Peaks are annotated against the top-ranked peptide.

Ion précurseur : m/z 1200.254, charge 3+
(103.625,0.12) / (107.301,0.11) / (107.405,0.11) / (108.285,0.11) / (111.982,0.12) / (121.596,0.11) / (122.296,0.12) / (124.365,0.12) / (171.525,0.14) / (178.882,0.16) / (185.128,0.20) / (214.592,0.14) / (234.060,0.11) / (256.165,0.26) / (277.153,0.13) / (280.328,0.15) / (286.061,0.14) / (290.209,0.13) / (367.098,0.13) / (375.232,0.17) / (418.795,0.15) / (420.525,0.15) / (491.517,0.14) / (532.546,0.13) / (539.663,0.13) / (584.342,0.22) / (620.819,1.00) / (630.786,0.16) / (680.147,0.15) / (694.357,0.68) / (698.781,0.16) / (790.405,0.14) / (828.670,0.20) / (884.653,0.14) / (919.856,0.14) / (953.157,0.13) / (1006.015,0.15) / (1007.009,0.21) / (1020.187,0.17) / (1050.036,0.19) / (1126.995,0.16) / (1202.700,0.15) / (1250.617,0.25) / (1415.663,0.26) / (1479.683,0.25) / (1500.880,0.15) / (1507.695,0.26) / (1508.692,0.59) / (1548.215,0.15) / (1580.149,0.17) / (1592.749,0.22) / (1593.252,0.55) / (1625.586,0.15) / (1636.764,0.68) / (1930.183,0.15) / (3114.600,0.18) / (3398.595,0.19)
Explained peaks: 620.819 = y11²⁺, 694.357 = y12²⁺, 1006.015 = y18²⁺, 1507.695 = y28²⁺, 1592.749 = y30²⁺, 185.128 = b2, 256.165 = b3, 584.342 = b7, 1593.252 = y30²⁺ 13C
Likeliest peptide: LAAASGLGEEAEGSEQSPSPTQLFPWMRPQAAAGR via the M+1 peak
Match probability: 0.25
Not ruled out: LAAASGLGEEAEGSEQ(deam)SPSPTQLFPWMRPQAAAGR [0.25]; LAAASGLGEEAEGSEQSPSPTQ(deam)LFPWMRPQAAAGR [0.10]; another sequence or form [0.40]
Precursor neutral mass: 3597.740 Da (M+1 peak)

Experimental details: This sample is of Homo sapiens origin. SILAC-labelled rho0 and 143B.TK- cells mixed; proteome analysed unfractionated or pH-fractionated; peptides fractionated and TiO2-enriched for phosphopeptides; ubiquitin remnant enrichment; shotgun LC-MS/MS on Q Exactive. Sample details: material: cells; strain: 143B.TK- and its rho0 derivative (mixed); method: SILAC labelling, Q Exactive; silac mix: rho0 cells versus parental 143B.TK- cells. The digest was prepared with trypsin. Ion dissociation was performed by HCD.